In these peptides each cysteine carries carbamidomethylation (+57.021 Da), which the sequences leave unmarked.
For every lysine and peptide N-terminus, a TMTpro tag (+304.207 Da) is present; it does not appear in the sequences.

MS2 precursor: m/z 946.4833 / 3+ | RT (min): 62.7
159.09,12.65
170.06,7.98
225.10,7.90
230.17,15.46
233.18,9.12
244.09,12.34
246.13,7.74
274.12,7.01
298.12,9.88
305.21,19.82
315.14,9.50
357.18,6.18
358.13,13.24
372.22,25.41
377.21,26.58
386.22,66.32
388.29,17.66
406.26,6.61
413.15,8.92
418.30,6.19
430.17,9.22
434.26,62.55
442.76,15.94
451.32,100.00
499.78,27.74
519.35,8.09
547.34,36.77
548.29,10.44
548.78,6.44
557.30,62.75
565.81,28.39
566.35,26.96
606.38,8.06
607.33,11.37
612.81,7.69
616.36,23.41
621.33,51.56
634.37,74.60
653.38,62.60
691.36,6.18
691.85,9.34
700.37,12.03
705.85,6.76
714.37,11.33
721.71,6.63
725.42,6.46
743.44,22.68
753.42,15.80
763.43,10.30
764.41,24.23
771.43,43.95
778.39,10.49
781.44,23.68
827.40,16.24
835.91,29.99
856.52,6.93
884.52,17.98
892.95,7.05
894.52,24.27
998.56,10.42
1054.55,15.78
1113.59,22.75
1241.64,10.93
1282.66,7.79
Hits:
1. EISHLNDQWQDLCLQSDK [very strong, 99%]
Modifications: only the fixed ones
Molecular formula: C110[13C]14H195N29[15N]4O40S
Error: -1.1 ppm
Cleavages seen: 17 of 17
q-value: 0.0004
From protein: Spectrin repeat containing nuclear envelope protein 1 (Syne1, A0ABK0LEP2)
Location: 4198-4215
Species: Rattus norvegicus
Neutral mass: 2836.428 Da
Identified fragments:
159.09  imm W
225.10  internal SH
244.09  internal DQ
246.13  internal LC-CO
274.12  internal LC
305.21  whole tag
315.14  internal QW
357.18  internal QDL
358.13  internal NDQ
377.21  b4-H2O^2+
386.22  b4^2+
406.26  a1
430.17  internal DQW
434.26  b1
442.76  b5^2+
451.32  y1
499.78  b6^2+
519.35  a2
547.34  b2
548.29  b7-H2O^2+
548.78  b7-NH3^2+
557.30  b7^2+
566.35  y2
606.38  a3
612.81  b8-NH3^2+
616.36  b3-H2O
621.33  b8^2+
634.37  b3
653.38  y3
714.37  b9^2+
743.44  a4
753.42  b4-H2O
763.43  y4-H2O
764.41  y4-NH3
771.43  b4
778.39  b10^2+
781.44  y4
827.40  b11-NH3^2+
835.91  b11^2+
856.52  a5
884.52  b5
894.52  y5
998.56  b6
1054.55  y6
1113.59  b7
1241.64  b8
1282.66  y8

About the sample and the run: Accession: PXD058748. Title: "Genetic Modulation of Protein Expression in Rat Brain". Species: Rattus norvegicus. The sample: material: whole brain. The proteins underwent trypsin digestion. Instrument = Orbitrap Fusion; fragmentation = HCD.